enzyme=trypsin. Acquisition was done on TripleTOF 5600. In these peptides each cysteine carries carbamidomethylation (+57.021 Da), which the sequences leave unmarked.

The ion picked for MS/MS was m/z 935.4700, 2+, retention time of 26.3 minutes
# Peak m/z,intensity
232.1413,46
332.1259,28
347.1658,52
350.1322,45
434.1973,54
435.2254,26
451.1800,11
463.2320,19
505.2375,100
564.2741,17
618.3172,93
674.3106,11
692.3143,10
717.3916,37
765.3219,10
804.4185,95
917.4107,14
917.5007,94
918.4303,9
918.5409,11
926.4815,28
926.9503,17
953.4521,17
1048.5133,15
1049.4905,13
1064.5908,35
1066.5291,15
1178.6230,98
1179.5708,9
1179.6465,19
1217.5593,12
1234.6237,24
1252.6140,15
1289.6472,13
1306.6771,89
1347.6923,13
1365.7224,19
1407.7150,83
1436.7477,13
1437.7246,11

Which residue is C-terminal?
R, that is, arginine.

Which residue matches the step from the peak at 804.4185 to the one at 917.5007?
Peak-to-peak difference 113.0822; matches leucine or isoleucine (L/I), residue mass 113.0841.

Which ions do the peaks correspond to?
y5 505.24, y11 1178.62, y8 804.42, y9 917.50, y6 618.32, y12 1306.68, y13 1407.72, y4 434.20, y3 347.17, y2 232.14, b3 350.13, y7 717.39, y10 1064.59, precursor-H2O^2 926.48, b3-H2O 332.13, b11-H2O 1234.62, b12 1365.72, precursor-NH3^2 926.95, b8 953.45, b5 564.27, b9 1066.53, b9-H2O 1048.51, b11 1252.61, y12-NH3 1289.65, b13 1436.75, b9-NH3 1049.49, b12-H2O 1347.69, b6-H2O 674.31, b6 692.31

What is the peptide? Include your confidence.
{"FSDITQNFLSVLASN[Deamidated]GR": 0.99}